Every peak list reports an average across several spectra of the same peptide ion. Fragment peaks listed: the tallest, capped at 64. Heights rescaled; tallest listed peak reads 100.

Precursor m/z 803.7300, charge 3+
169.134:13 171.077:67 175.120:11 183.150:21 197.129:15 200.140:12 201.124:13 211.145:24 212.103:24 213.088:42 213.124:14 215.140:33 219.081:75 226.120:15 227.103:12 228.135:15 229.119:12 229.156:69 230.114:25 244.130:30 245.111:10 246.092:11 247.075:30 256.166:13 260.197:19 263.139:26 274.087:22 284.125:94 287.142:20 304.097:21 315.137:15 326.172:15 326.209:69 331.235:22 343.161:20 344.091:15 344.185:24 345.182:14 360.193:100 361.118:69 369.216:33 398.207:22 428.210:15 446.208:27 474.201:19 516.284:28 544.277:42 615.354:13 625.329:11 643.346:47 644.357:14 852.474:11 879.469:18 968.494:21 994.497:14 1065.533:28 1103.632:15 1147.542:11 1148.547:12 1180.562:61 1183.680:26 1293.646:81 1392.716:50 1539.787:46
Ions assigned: 219.081 a2, 228.135 internal-GGL, 246.092 internal-MGG, 247.075 b2, 260.197 y2, 284.125 internal-PDA, 304.097 b3, 326.172 internal-LPD, 331.235 y3, 361.118 b4, 446.208 a5, 474.201 b5, 544.277 internal-PDALF, 643.346 internal-PDALFV, 644.357 internal-PDALFV isotope, 879.469 y7, 968.494 y17++, 994.497 y8, 1065.533 y9, 1180.562 y10, 1293.646 y11, 1392.716 y12, 1539.787 y13
Rank 1: DMGGLPDALFVIDADHE[Dioxidation]HIAIK (near certain)
Mods: dioxidation on E17
Chemical formula: C106H165N27O35S
Calculated mass: 2408.1682 Da
Share of listed intensity explained: 46%
Cleavages seen: 13 of 21
Taxon: Escherichia coli
Stretches of unproven order: D1-M2, P6-L9, H16-I19, I21-K22

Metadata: Origin (species): Escherichia coli. Fragmentation was carried out by HCD.